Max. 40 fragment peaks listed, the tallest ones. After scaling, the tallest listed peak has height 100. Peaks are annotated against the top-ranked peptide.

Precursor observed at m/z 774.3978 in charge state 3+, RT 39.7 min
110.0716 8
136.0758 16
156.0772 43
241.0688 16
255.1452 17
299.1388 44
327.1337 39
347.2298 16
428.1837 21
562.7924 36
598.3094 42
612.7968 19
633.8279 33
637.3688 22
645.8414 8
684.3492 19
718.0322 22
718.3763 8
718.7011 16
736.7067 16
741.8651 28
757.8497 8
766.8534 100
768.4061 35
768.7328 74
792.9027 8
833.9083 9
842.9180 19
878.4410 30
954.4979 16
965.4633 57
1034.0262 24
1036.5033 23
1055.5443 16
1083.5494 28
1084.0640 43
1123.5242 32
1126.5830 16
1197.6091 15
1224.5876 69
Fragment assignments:
m/z 156.0772: y1
m/z 255.1452: y2
m/z 637.3688: y6
m/z 954.4979: y9
m/z 1055.5443: y10
m/z 1126.5830: y11
m/z 1197.6091: y12
m/z 736.7067: y21^3+
m/z 562.7924: b10^2+
m/z 598.3094: b11^2+
m/z 633.8279: b12^2+
m/z 684.3492: b13^2+
m/z 741.8651: b14^2+
m/z 842.9180: b16^2+
m/z 1034.0262: b20^2+
m/z 1083.5494: b21^2+
m/z 833.9083: b16-H2O^2+
m/z 768.4061: prec-H2O^3+
m/z 768.7328: prec-NH3^3+
m/z 110.0716: imm. H
m/z 136.0758: imm. Y
What it could be: {"LGPGEKYELHAATDTTPSVVVH": 0.90}
Modifications: none
Formula: C103H161N27O34
Precursor error: +0.7 ppm
Intensity explained: 48%
Backbone bonds with an ion: 9 of 21
Protein: Calcipressin-1 (RCAN1, P53805)
Species: Homo sapiens
Precursor neutral mass: 2320.172 Da

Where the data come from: The biological material was derived from Homo sapiens. Fragmentation method: HCD.